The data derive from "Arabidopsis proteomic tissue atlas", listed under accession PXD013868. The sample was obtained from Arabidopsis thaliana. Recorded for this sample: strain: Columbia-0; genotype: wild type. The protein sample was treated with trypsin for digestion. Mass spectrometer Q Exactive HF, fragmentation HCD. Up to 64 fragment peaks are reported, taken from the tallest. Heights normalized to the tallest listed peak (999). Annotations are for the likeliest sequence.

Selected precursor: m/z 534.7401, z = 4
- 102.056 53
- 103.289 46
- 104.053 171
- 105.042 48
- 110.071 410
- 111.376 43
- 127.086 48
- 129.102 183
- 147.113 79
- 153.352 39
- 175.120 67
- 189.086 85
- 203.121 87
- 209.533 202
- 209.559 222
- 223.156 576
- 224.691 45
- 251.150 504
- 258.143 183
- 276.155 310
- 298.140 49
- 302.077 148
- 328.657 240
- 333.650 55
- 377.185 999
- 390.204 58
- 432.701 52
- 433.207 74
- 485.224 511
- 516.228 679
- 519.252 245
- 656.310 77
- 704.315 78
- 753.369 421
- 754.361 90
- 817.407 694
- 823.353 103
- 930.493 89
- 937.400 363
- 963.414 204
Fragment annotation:
immonium E: 102.056
immonium M: 104.053
immonium H: 110.071
y1: 175.120
internal HL-CO: 223.156
internal HL: 251.150
y5++: 328.657
y6++: 377.185
y3: 390.204
y7-H2O++: 432.701
y8++: 485.224
y4: 519.252
y5: 656.310
y6: 753.369
b8: 823.353
b9: 937.400
Proposed sequence: GAVHLDDDNMVSEPHETNR (90%)
Modified residues: none; Share of listed intensity explained: 56%; Bonds covered: 8 of 18; Precursor neutral mass: 2134.931 Da